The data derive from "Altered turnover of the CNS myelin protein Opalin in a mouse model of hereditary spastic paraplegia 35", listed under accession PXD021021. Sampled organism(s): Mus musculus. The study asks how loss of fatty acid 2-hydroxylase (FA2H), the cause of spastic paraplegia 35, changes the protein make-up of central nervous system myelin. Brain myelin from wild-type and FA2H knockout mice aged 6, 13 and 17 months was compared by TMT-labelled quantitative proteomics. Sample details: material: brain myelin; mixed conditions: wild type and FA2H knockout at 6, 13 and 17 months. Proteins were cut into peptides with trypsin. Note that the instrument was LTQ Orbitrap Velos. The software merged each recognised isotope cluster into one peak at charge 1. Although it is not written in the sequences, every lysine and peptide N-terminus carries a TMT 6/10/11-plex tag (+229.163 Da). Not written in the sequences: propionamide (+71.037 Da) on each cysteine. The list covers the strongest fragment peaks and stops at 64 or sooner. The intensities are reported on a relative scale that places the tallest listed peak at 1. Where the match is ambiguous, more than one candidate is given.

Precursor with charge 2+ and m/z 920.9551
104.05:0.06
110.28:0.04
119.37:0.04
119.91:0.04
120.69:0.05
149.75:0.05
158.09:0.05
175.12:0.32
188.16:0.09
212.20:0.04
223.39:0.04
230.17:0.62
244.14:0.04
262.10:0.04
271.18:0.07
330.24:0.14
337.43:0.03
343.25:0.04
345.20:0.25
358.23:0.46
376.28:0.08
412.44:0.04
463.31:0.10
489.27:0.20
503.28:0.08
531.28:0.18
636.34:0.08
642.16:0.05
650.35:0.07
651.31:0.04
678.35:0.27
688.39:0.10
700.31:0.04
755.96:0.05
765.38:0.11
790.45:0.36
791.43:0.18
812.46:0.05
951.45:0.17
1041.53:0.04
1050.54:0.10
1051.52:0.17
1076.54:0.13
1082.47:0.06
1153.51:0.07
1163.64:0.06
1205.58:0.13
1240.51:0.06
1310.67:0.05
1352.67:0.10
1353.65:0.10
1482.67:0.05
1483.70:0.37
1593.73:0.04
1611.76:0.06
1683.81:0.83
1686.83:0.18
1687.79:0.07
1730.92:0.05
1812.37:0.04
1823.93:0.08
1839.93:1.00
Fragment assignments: [(104.05, "imm(M)"), (158.09, "y1-NH3"), (175.12, "y1"), (230.17, "cleaved tag"), (271.18, "y2-NH3"), (330.24, "a1"), (358.23, "b1"), (489.27, "b2"), (636.34, "b3"), (688.39, "y6"), (765.38, "b4"), (951.45, "b6"), (1076.54, "y10"), (1082.47, "b7"), (1153.51, "b8"), (1205.58, "y11"), (1352.67, "y12"), (1353.65, "b10"), (1482.67, "b11"), (1483.70, "y13")]
Top candidate: QMFEGEMASLEALR (90%)
Modifications: only the fixed ones
Elemental formula: C76[13C]4H130N19[15N]O25S2
Calculated mass: 1839.9062 Da
Intensity explained: 40%
Taxon: Mus musculus
Order not shown by the fragments: G5-E6, S9-L10, A12-L13